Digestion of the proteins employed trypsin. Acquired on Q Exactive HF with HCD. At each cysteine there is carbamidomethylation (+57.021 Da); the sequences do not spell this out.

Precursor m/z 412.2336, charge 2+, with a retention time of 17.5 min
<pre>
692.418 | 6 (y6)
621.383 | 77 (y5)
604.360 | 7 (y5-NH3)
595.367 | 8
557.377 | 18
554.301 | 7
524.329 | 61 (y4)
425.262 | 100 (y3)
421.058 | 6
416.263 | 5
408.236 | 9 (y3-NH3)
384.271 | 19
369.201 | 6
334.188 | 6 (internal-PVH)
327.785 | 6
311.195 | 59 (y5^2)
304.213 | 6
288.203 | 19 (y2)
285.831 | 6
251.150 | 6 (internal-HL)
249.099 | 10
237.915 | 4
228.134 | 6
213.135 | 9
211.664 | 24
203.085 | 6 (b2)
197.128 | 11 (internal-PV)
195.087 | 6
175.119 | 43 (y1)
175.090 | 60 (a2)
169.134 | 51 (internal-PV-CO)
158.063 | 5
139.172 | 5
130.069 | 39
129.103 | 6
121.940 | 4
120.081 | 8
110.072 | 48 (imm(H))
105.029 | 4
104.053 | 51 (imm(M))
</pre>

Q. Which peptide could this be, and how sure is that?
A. {"MAPVHLR": "confident"}

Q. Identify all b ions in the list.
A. b2.